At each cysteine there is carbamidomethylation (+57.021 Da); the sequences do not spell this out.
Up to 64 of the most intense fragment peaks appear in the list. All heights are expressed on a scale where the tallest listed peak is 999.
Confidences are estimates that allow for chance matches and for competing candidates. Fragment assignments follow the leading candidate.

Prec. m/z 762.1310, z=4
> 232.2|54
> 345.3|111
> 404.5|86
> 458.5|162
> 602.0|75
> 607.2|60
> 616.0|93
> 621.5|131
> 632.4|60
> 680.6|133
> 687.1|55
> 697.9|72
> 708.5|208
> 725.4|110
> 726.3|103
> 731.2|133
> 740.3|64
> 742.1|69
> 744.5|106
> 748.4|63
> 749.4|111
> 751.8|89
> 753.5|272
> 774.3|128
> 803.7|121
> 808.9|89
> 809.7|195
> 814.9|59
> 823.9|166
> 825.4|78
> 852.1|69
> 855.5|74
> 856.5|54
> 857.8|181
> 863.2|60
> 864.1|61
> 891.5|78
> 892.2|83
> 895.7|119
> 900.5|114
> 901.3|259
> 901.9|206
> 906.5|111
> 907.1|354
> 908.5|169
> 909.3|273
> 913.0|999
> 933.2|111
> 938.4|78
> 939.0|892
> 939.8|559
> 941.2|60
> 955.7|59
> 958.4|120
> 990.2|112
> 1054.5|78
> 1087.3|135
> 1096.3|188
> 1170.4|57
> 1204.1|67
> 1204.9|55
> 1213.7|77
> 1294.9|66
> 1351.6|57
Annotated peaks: 232.2 = y2, 345.3 = y3, 458.5 = y4, 616.0 = b10 2+, 621.5 = y5, 708.5 = y6, 731.2 = y12 2+ or b19 3+, 823.9 = y14 2+, 855.5 = y7, 901.3 = b23 3+, 908.5 = y16 2+, 939.0 = b24 3+, 1096.3 = b19 2+, 1294.9 = b22 2+, 1351.6 = b23 2+
Call: YFSM(ox)TEVDKLGIGKVM(ox)EETFSYLLGR, probability 90%
Elemental formula: C137H213N31O43S2
Calculated monoisotopic mass: 3044.4875 Da
Error: +2.4 ppm
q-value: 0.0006

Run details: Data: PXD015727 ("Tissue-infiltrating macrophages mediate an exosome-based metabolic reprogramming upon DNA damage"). The sample under study is from Mus musculus. Recorded for this sample: run type: fraction series; material: bone marrow-derived macrophage conditioned medium; medium: serum-free medium; time: 24 hours culture; extract: SDS-PAGE gel slices, in-gel trypsin digest. The sample was digested using trypsin. Source instrument: LTQ Orbitrap. The fragment scans are low resolution (about ±0.5 m/z).